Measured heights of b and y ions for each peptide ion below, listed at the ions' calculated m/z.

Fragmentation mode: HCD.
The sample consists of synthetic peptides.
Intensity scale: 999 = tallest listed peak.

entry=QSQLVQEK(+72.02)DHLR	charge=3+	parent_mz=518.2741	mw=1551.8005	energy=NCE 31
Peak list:
548.791 999 <y8 2+>
499.257 988 <y7 2+>
175.119 846 <y1>
540.289 763 <y4>
869.448 759 <y6>
740.405 744 <y5>
425.262 675 <y3>
997.506 670 <y7>
216.098 544 <b2>
605.333 363 <y9 2+>
435.227 357 <y6 2+>
288.203 300 <y2>
213.135 235 <y3 2+>
370.706 207 <y5 2+>
1096.575 180 <y8>
507.267 150 <b8 2+>
344.156 96 <b3>
270.648 81 <y4 2+>
669.362 73 <y10 2+>
712.878 63 <y11 2+>
457.241 60 <b4>
1209.659 40 <y9>
556.309 14 <b5>
689.852 4 <b11 2+>
END

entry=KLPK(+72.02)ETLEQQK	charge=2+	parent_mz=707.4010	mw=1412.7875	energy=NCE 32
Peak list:
586.812 999 <y9 2+>
1172.616 363 <y9>
147.113 108 <y1>
643.354 93 <y10 2+>
242.186 87 <b2>
275.171 86 <y2>
875.447 84 <y7>
1011.572 47 <b8>
385.226 33 <b6 2+>
746.404 31 <y6>
532.273 31 <y4>
1285.700 29 <y10>
645.357 25 <y5>
403.230 24 <y3>
668.398 19 <b5>
1075.563 16 <y8>
1267.689 16 <b10>
882.529 13 <b7>
506.290 10 <b8 2+>
1139.631 7 <b9>
769.445 5 <b6>
570.319 4 <b9 2+>
538.285 3 <y8 2+>
539.355 2 <b4>
323.182 2 <y5 2+>
END

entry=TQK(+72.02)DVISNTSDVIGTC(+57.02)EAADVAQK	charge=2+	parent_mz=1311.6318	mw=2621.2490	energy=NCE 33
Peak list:
545.257 999 <b4>
230.114 737 <b2>
644.325 617 <b5>
445.277 603 <y4>
346.208 599 <y3>
631.341 511 <y6>
702.378 450 <y7>
END

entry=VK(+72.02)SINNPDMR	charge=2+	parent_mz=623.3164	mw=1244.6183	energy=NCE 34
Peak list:
946.441 999 <y8>
175.119 599 <y1>
306.159 420 <y2>
746.325 273 <y6>
300.192 273 <b2>
859.409 158 <y7>
387.224 84 <b3>
518.239 78 <y4>
END

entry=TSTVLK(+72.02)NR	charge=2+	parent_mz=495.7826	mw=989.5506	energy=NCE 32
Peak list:
602.362 999 <y4>
489.278 559 <y3>
289.162 500 <y2>
701.430 453 <y5>
802.478 437 <y6>
175.119 415 <y1>
189.087 210 <b2>
351.219 156 <y5 2+>
301.685 103 <y4 2+>
290.135 101 <b3>
889.510 77 <y7>
389.203 55 <b4>
445.259 4 <y7 2+>
END

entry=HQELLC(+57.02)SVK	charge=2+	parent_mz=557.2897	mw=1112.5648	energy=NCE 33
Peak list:
147.113 999 <y1>
266.125 489 <b2>
976.513 269 <y8>
848.455 124 <y7>
493.244 79 <y4>
333.213 55 <y3>
246.181 55 <y2>
621.336 49 <b5>
508.251 45 <b4>
395.167 32 <b3>
END

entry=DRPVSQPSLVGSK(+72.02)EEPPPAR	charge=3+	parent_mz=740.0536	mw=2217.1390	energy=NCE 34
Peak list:
537.314 999 <y5>
1139.569 360 <y10>
683.347 320 <b6>
795.400 241 <y7>
440.262 210 <y4>
175.119 205 <y1>
980.516 170 <b9>
666.357 168 <y6>
1079.584 161 <b10>
269.161 159 <y5 2+>
1238.638 114 <y11>
468.257 109 <b4>
867.432 109 <b8>
343.209 94 <y3>
1223.638 88 <b12>
995.516 71 <y8>
1082.548 69 <y9>
1136.606 69 <b11>
555.289 57 <b5>
1681.839 46 <b15>
220.634 40 <y4 2+>
780.400 40 <b7>
272.135 39 <b2>
498.261 28 <y8 2+>
246.156 22 <y2>
342.177 21 <b6 2+>
1351.722 20 <y12>
END

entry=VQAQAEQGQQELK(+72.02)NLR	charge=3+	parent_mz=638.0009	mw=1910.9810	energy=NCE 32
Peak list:
228.134 999 <b2>
602.362 922 <y4>
402.246 915 <y3>
715.446 854 <y5>
844.489 852 <y6>
972.547 757 <y7>
175.119 703 <y1>
627.310 349 <b6>
288.203 349 <y2>
427.230 347 <b4>
299.171 332 <b3>
498.267 272 <b5>
1157.627 219 <y9>
755.368 135 <b7>
301.685 135 <y4 2+>
812.390 116 <b8>
1100.606 110 <y8>
579.317 71 <y9 2+>
358.227 68 <y5 2+>
1197.549 59 <b11>
940.448 43 <b9>
1485.766 42 <y12>
1068.507 41 <b10>
486.777 22 <y7 2+>
643.347 14 <y10 2+>
550.807 3 <y8 2+>
END

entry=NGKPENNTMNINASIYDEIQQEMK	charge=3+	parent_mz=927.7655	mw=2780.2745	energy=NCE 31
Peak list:
1183.530 999 <y9>
663.313 515 <y5>
1020.467 477 <y8>
147.113 357 <y1>
1383.646 348 <y11>
776.397 345 <y6>
535.254 333 <y4>
855.396 325 <b8>
550.743 321 <b10 2+>
607.285 283 <b11 2+>
1213.563 281 <b11>
905.440 258 <y7>
428.201 243 <b8 2+>
1100.479 237 <b10>
300.167 209 <b3>
1296.614 197 <y10>
278.153 182 <y2>
986.436 157 <b9>
1454.683 149 <y12>
699.825 149 <b13 2+>
754.348 137 <b7>
407.196 122 <y3>
1568.726 121 <y13>
172.072 93 <b2>
1327.606 90 <b12>
332.160 79 <y5 2+>
664.307 68 <b12 2+>
648.811 61 <y10 2+>
1398.643 58 <b13>
453.223 40 <y7 2+>
397.219 36 <b4>
1485.675 30 <b14>
692.327 30 <y11 2+>
1305.612 27 <y22 2+>
1003.450 18 <b18 2+>
377.678 16 <b7 2+>
493.722 15 <b9 2+>
1681.810 14 <y14>
1761.823 11 <b16>
799.883 9 <b15 2+>
END